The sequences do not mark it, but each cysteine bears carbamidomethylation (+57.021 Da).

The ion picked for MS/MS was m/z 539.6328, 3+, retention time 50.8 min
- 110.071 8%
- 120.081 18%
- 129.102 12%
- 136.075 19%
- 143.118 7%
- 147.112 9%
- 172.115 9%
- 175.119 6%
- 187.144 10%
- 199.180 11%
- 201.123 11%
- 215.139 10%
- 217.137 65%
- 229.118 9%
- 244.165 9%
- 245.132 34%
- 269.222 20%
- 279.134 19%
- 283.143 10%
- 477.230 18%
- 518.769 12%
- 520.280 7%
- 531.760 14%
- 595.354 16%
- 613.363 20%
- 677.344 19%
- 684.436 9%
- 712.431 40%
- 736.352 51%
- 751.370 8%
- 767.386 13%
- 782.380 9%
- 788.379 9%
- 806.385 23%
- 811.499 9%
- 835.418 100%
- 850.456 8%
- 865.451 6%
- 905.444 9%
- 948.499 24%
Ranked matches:
* REILTVVETVSNEK (0.90)
Elemental formula: C69H121N19O25; Theoretical neutral mass: 1615.8781 Da; Explained intensity: 27%; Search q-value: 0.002; Order not fixed by the main ion series: R1-T5, T9-V10, S11-E13
Fragment annotation:
y1-H2O+ 129.102
y1+ 147.112
y4+ 477.230
b5-H2O+ 595.354
b5+ 613.363
y6+ 677.344
a6+ 684.436
b6+ 712.431
y7-H2O+ 788.379
y7+ 806.385
b7+ 811.499
y8+ 905.444

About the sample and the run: The digestion used trypsin. Instrument used: LTQ Orbitrap. Fragmentation used: HCD.